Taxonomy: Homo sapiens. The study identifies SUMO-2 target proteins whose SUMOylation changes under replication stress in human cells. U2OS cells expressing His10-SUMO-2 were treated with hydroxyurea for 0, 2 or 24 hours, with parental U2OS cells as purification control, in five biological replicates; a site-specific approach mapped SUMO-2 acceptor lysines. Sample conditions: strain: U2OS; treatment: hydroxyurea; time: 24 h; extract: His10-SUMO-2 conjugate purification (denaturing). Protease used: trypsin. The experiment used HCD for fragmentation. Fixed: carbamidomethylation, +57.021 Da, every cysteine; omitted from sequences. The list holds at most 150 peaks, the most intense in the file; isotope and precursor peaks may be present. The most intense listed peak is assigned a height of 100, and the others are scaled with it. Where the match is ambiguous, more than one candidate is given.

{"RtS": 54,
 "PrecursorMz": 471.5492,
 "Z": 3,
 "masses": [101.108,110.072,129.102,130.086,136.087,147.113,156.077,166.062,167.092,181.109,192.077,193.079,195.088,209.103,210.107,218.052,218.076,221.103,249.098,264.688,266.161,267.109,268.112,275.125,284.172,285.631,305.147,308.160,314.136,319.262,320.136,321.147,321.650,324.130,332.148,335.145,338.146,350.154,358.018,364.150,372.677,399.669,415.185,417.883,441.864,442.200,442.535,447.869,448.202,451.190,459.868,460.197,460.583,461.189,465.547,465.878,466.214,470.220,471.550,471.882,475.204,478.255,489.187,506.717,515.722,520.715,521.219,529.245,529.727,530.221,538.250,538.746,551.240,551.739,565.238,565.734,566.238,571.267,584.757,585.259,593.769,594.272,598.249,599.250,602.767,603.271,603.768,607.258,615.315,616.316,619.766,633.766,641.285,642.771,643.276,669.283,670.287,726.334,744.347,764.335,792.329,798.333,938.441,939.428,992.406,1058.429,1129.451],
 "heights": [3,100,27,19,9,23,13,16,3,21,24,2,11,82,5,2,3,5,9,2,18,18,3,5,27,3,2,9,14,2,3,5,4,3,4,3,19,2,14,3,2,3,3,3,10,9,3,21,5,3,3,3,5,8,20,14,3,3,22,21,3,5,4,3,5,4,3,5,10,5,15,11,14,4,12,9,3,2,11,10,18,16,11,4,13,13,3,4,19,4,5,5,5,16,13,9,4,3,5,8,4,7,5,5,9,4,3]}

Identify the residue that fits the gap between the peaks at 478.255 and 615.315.
Gap 137.060: histidine (H), residue mass 137.059.

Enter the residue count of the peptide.
Residues: 12.

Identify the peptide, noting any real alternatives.
AHEHGHEHGHHK (confidence 99%)

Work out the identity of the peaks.
101.108: immonium K; 110.072: immonium H; 129.102: y1-H2O; 130.086: y1-NH3; 147.113: y1; 167.092: int HG-CO; 181.109: a2; 195.088: int HG; 209.103: b2; 210.107: b2 isotope; 249.098: int HE-H2O; 266.161: y2-H2O; 267.109: int HE; 268.112: int HE isotope; 275.125: int HH; 284.172: y2; 308.160: y5++; 320.136: b3-H2O; 324.130: int EHG; 332.148: int HGH; 335.145: b6++; 338.146: b3; 372.677: y6++; 399.669: b7++; 447.869: y11+++; 448.202: y11+++ isotope; 461.189: int HEHG; 465.547: p-H2O+++; 465.878: p-H2O+++ isotope; 466.214: p-H2O+++ 2nd isotope; 471.550: p+++; 471.882: p+++ isotope; 475.204: b4; 478.255: y4; 529.245: y9-H2O++; 538.250: y9++; 565.238: b10++; 593.769: y10-H2O++; 594.272: y10-H2O++ isotope; 602.767: y10++; 603.271: y10++ isotope; 603.768: y10++ 2nd isotope; 615.315: y5; 616.316: y5 isotope; 633.766: b11++; 669.283: b6; 670.287: b6 isotope; 726.334: y6-H2O; 744.347: y6; 798.333: b7; 938.441: y8; 992.406: b9; 1129.451: b10